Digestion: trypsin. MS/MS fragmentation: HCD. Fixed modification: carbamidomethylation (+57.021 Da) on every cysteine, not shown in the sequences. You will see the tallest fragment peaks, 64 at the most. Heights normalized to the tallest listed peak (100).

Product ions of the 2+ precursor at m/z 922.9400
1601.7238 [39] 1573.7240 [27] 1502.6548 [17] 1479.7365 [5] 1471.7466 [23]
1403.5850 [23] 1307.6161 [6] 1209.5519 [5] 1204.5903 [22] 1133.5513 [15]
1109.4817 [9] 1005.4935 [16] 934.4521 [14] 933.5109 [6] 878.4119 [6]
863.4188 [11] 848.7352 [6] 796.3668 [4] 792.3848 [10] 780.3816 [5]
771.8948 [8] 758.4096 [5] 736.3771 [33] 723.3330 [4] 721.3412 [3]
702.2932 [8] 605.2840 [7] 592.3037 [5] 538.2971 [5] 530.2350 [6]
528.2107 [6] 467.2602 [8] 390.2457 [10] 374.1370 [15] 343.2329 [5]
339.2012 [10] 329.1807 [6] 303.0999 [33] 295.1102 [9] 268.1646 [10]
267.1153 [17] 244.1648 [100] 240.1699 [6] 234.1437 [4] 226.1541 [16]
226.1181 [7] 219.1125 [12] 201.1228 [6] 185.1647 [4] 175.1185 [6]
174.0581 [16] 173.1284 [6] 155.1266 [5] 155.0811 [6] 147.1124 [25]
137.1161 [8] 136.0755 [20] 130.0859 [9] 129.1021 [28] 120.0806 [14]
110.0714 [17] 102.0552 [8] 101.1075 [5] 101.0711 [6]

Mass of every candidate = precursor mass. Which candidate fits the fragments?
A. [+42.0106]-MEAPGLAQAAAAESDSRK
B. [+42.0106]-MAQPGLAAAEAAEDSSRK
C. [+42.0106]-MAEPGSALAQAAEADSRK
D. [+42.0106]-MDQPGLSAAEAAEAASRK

The answer is A. The number of matched b and y ions is 17 for A, 7 for B, 7 for C and 3 for D.

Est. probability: 99%
Annotated peaks:
| m/z | ion |
|---|---|
| 303.0999 | b2 |
| 736.3771 | y15++ |
| 129.1021 | y1-H2O |
| 147.1124 | y1 |
| 1471.7466 | y15 |
| 1204.5903 | y12 |
| 1005.4935 | y10 |
| 174.0581 | b1 |
| 374.1370 | b3 |
| 1133.5513 | y11 |
| 934.4521 | y9 |
| 863.4188 | y8 |
| 339.2012 | internal APGL |
| 792.3848 | y7 |
| 390.2457 | y3 |
| 268.1646 | internal PGL |
| 130.0859 | y1-NH3 |
| 467.2602 | internal PGLAQ |
| 102.0552 | imm. E |
| 771.8948 | y16++ |
| 226.1181 | internal APG |
| 101.0711 | imm. Q |
| 528.2107 | b5 |
| 101.1075 | imm. K |
| 592.3037 | y5 |
| 538.2971 | internal PGLAQA |
| 721.3412 | y6 |